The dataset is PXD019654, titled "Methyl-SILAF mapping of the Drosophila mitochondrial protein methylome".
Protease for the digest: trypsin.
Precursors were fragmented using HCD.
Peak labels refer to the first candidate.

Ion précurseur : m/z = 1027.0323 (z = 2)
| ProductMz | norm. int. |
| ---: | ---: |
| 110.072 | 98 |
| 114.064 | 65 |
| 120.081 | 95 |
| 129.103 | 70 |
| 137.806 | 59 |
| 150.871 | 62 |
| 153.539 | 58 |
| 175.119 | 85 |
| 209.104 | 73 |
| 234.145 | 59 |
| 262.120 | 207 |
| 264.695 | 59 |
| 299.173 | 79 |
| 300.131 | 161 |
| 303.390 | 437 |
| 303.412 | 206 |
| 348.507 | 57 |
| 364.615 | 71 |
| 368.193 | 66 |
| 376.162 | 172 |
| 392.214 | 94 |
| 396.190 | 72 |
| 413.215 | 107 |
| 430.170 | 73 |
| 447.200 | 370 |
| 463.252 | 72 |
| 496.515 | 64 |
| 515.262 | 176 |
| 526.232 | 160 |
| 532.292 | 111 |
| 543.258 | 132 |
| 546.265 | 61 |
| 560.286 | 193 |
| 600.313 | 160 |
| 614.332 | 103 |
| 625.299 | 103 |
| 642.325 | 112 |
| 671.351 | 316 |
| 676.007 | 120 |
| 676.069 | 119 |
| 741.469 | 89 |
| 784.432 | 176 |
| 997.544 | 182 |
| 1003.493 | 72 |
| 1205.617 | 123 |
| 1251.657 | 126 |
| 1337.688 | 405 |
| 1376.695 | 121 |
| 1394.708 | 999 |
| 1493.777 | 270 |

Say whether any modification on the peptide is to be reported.
No modifications to list.

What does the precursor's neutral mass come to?
Neutral mass: 2052.050 Da; formula: (m/z − 1.00728) × 2.

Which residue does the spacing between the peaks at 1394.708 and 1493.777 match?
Peak-to-peak difference 99.069; matches valine (V), residue mass 99.068.

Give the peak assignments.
[(234.145, "y2 +SK"), (392.214, "y4 +AS"), (463.252, "y5 +A"), (600.313, "y6 +H"), (671.351, "y7 +A"), (784.432, "y8 +I"), (997.544, "y10 +NV"), (1337.688, "y13 +PQD"), (1394.708, "y14 +G"), (1493.777, "y15 +V"), (262.120, "b2 +FN"), (376.162, "b3 +N"), (447.200, "b4 +A"), (560.286, "b5 +L"), (129.103, "y1-H2O"), (1376.695, "y14-H2O"), (430.170, "b4-NH3"), (543.258, "b5-NH3"), (642.325, "b6-NH3"), (532.292, "a5"), (209.104, "AH internal"), (299.173, "NAL internal"), (300.131, "NNA internal"), (413.215, "NNAL internal"), (110.072, "Imm-H"), (120.081, "Imm-F")]

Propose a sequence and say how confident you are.
FNNALVGPQDNVIAHAASSK (prob. 0.99)

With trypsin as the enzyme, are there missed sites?
The peptide contains none.

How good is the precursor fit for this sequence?
Taking 1027.0267 as the calculated m/z, the error equals +5.5 ppm.

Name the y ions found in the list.
y2, y4, y5, y6, y7, y8, y10, y13, y14 and y15.

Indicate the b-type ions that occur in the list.
b2, b3, b4 and b5.